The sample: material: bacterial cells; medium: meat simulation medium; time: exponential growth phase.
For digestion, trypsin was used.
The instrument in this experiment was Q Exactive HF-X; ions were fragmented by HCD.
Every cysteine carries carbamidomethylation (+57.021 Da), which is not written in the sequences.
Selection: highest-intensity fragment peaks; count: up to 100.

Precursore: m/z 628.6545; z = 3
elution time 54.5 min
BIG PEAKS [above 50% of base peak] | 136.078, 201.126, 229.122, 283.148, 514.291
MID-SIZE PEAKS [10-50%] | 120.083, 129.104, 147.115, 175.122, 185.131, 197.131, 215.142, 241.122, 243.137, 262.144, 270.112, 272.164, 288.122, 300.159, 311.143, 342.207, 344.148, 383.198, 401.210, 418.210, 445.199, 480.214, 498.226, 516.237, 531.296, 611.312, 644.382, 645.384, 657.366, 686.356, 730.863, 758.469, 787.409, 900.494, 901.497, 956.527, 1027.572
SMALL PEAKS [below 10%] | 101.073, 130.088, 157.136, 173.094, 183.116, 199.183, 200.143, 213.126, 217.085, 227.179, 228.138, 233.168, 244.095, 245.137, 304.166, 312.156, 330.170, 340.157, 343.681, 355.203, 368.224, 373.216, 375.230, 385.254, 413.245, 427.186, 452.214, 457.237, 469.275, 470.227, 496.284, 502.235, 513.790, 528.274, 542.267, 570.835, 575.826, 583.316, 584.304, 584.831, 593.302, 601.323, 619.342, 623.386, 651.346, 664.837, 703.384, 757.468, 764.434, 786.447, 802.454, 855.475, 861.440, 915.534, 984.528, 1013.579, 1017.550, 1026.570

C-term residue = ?
It is lysine (K).

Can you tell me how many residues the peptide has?
15 amino acid residues.

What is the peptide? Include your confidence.
1. YFLDQTTNHIFELDK: 0.99

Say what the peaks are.
y1 = 147.115, y2 = 262.144, y3 = 375.230, y5 = 651.346, y6 = 764.434, y7 = 901.497, y12^2 = 730.863, y13^2 = 787.409, b2 = 311.143, y1-H2O = 129.104, y1-NH3 = 130.088, y11-NH3^2 = 664.837, a2 = 283.148, imm(Q) = 101.073, imm(F) = 120.083, imm(Y) = 136.078

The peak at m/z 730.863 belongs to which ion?
Ion: y12^2. m/z: 730.863. Corresponds to the last 12 residues (DQTTNHIFELDK), charge 2+.

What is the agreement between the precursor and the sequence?
Since the calculated m/z is 628.6440, the error works out to +16.7 ppm.

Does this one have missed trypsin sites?
None were missed.

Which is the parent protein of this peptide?
ABC transporter ATP-binding protein (BTBSAS_140015, A0A1D2LAS6, Brochothrix thermosphacta), residues 216 to 230.